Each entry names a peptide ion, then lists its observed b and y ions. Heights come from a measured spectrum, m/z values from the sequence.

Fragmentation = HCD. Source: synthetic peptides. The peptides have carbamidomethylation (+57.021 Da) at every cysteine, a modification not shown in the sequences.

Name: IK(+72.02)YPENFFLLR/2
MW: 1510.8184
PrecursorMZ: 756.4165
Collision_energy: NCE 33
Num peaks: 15
175.119 8 y1+
288.203 2 y2+
314.207 44 b2+
401.287 2 y3+
477.271 7 b3+
518.285 10 y8++
548.355 3 y4+
599.816 4 y9++
695.424 3 y5+
703.366 1 b5+
809.467 11 y6+
938.509 8 y7+
1035.562 100 y8+
1198.625 68 y9+
1398.742 3 y10+

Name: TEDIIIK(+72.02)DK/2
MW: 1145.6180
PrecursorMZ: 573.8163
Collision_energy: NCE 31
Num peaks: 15
147.113 21 y1+
231.098 90 b2+
262.140 20 y2+
344.716 2 y5++
346.124 100 b3+
459.209 16 b4+
462.256 75 y3+
523.292 1 y8++
572.293 4 b5+
575.340 62 y4+
685.377 2 b6+
688.424 87 y5+
801.508 26 y6+
916.535 78 y7+
1045.578 5 y8+

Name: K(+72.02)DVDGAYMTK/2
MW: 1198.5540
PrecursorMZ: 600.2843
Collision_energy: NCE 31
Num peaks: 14
147.113 100 y1+
248.160 33 y2+
316.150 90 b2+
379.201 55 y3+
415.219 52 b3+
530.246 13 b4+
542.264 37 y4+
587.267 1 b5+
613.301 5 y5+
670.323 35 y6+
785.350 37 y7+
821.368 14 b7+
884.418 48 y8+
999.445 40 y9+

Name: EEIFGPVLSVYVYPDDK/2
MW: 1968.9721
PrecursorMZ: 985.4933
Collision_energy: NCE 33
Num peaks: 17
147.113 9 y1+
259.092 91 b2+
262.140 19 y2+
372.177 19 b3+
377.167 6 y3+
474.219 100 y4+
576.266 3 b5+
637.283 50 y5+
736.351 13 y6+
856.451 3 y15++
899.415 33 y7+
998.483 14 y8+
1085.515 30 y9+
1198.599 23 y10+
1394.720 22 y12+
1451.742 25 y13+
1598.810 13 y14+

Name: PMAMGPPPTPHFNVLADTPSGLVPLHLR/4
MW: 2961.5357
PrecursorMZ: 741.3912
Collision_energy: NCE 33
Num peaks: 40
175.119 5 y1+
213.135 1 y3++
229.101 15 b2+
288.203 3 y2+
300.138 21 b3+
318.203 19 y5++
367.737 3 y6++
425.262 7 y3+
431.178 4 b4+
488.200 7 b5+
496.306 1 y9++
538.346 5 y4+
544.832 10 y10++
557.762 1 b11++
585.252 2 b6+
595.356 1 y11++
635.399 100 y5+
688.318 4 b13++
734.467 17 y6+
737.852 10 b14++
794.394 5 b15++
829.913 4 b16++
847.551 5 y7+
880.406 4 b9+
887.426 13 b17++
904.573 13 y8+
937.950 8 b18++
977.458 1 b10+
991.605 16 y9+
1058.503 2 b21++
1088.657 27 y10+
1114.517 1 b11+
1266.690 1 y24++
1304.732 1 y12+
1375.769 2 y13+
1474.697 2 b14+
1488.853 1 y14+
1587.781 1 b15+
1773.845 1 b17+
1874.893 1 b18+

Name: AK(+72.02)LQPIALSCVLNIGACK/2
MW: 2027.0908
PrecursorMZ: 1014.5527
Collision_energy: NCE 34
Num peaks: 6
147.113 13 y1+
272.160 100 b2+
385.245 36 b3+
435.202 3 y4+
513.303 5 b4+
723.440 3 b6+

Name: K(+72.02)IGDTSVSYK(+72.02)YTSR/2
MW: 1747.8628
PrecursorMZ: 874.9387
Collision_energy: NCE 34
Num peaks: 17
175.119 16 y1+
262.151 5 y2+
314.207 14 b2+
363.199 5 y3+
371.229 3 b3+
486.256 6 b4+
526.262 13 y4+
587.304 3 b5+
726.378 10 y5+
889.441 11 y6+
976.473 41 y7+
1075.542 14 y8+
1162.574 24 y9+
1263.622 34 y10+
1378.649 11 y11+
1435.670 100 y12+
1548.754 14 y13+

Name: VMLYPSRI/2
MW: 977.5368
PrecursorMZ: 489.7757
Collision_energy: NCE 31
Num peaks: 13
132.102 1 y1+
231.116 77 b2+
236.648 7 y4++
288.203 6 y2+
318.179 3 y5++
344.200 17 b3+
375.235 4 y3+
472.288 93 y4+
507.264 1 b4+
635.351 72 y5+
691.348 1 b6+
748.435 100 y6+
879.476 12 y7+

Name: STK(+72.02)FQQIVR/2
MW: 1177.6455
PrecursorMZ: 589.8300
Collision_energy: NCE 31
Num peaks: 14
175.119 100 y1+
189.087 19 b2+
274.187 28 y2+
387.271 20 y3+
389.203 15 b3+
453.240 6 b7++
495.790 15 y7++
515.330 25 y4+
536.271 6 b4+
546.314 6 y8++
643.389 49 y5+
790.457 95 y6+
792.389 2 b6+
990.573 39 y7+

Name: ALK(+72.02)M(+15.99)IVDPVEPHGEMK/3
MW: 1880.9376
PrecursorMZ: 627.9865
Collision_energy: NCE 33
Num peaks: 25
147.113 12 y1+
185.128 9 b2+
278.153 18 y2+
301.142 5 y5++
349.668 21 y6++
372.720 2 b6++
385.245 41 b3+
430.233 3 b7++
464.217 20 y4+
478.760 3 b8++
512.250 48 y9++
532.280 38 b4+
569.763 8 y10++
601.276 18 y5+
645.364 18 b5+
675.840 2 y12++
698.329 100 y6+
744.432 8 b6+
827.372 33 y7+
859.459 13 b7+
926.440 12 y8+
1023.493 58 y9+
1138.520 29 y10+
1237.588 15 y11+
1350.672 6 y12+

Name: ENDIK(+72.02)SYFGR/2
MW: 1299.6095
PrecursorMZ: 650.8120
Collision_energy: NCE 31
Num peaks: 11
175.119 15 y1+
232.140 20 y2+
244.093 23 b2+
359.120 15 b3+
379.209 52 y3+
542.272 20 y4+
629.304 88 y5+
672.320 12 b5+
829.420 100 y6+
942.504 20 y7+
1057.531 9 y8+